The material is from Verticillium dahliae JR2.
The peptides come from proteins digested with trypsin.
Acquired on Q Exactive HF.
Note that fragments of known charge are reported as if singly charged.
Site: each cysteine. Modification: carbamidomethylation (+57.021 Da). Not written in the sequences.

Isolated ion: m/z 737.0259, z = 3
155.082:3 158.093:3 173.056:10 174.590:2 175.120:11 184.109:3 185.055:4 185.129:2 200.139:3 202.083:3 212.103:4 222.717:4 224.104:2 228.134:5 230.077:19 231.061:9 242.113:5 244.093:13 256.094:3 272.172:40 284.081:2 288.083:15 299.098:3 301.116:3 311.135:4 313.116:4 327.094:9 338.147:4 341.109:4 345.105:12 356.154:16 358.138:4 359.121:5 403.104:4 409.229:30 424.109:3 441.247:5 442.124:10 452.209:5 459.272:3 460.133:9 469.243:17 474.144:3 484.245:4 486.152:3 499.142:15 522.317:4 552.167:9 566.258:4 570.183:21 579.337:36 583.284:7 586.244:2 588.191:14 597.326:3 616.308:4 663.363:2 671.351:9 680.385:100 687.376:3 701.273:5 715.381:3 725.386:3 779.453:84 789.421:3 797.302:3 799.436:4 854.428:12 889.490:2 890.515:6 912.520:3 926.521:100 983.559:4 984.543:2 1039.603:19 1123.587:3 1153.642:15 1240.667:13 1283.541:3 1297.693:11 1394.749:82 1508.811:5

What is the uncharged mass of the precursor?
It is 2208.056 Da, since (m/z − 1.00728) × 3 gives that value.

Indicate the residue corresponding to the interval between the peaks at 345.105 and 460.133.
A residue mass of 115.027, that of aspartate (D), matches the observed gap of 115.028.

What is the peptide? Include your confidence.
1. GGDDDGAINPGSNLFVTGIHPR [99%]

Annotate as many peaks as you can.
y8: 926.521
y6: 680.385
y7: 779.453
y13: 1394.749
y2: 272.172
y5: 579.337
y3: 409.229
b7-H2O: 570.183
y9: 1039.603
b3: 230.077
int PGSNL: 469.243
int NPGS: 356.154
b6-H2O: 499.142
y10: 1153.642
int GDD: 288.083
b7: 588.191
int DGA: 244.093
y11: 1240.667
b4: 345.105
y12: 1297.693
y1: 175.120
b5-H2O: 442.124
int GD: 173.056
int DD: 231.061
b4-H2O: 327.094
b5: 460.133
y14: 1508.811
int PGS: 242.113
int IN: 228.134
b8: 701.273
int DDGA: 359.121
int NP: 212.103
int PGSNLF: 616.308
y4: 522.317
y1-NH3: 158.093
b9-H2O: 797.302
b14: 1283.541
a3: 202.083
int NP-CO: 184.109
int PG: 155.082
int IN-CO: 200.139
y6-NH3: 663.363
int PGS-H2O: 224.104
int AI: 185.129